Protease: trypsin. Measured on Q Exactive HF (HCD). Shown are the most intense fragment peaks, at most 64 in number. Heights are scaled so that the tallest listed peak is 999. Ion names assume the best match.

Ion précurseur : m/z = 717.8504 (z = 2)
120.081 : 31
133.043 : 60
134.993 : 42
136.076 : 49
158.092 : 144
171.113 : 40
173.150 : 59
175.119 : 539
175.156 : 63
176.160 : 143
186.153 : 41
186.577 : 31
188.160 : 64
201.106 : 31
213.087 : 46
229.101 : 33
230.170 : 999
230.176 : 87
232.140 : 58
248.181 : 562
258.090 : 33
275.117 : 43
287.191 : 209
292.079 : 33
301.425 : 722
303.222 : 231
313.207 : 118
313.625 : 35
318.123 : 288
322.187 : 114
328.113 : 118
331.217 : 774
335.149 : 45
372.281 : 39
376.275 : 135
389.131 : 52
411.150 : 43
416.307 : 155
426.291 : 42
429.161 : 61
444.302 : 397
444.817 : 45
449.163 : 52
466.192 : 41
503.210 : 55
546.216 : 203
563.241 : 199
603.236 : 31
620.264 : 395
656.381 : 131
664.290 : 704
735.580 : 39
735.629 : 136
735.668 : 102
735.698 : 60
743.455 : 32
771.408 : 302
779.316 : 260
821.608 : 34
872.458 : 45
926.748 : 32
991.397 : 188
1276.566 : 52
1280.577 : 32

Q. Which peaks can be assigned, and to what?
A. immonium C(cam) at 133.043, y1-NH3 at 158.092, y1 at 175.119, internal PM-CO at 201.106, internal PD at 213.087, internal PM at 229.101, intact tag at 230.170, internal MC(cam) at 292.079, a1 at 303.222, y2-NH3 at 318.123, internal PDD at 328.113, b1 at 331.217, y2 at 335.149, internal PMC(cam) at 389.131, a2 at 416.307, b2-H2O at 426.291, internal PDDT at 429.161, b2 at 444.302, y3-NH3 at 449.163, y3 at 466.192, y4-NH3 at 546.216, y4 at 563.241, b4 at 656.381, y5 at 664.290, b5 at 771.408, y6 at 779.316, b6 at 872.458, y8 at 991.397

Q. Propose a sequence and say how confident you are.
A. (tmt)-TIPDDTPMC(cam)R
Conf.: 99%

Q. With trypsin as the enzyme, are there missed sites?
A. No, none.

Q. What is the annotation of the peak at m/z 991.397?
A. m/z 991.397 corresponds to y8, i.e. the last 8 residues (PDDTPMCR), charge 1+.

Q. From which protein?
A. Rapamycin-insensitive companion of mTOR (Rictor, Q6QI06), residues 1600 to 1609.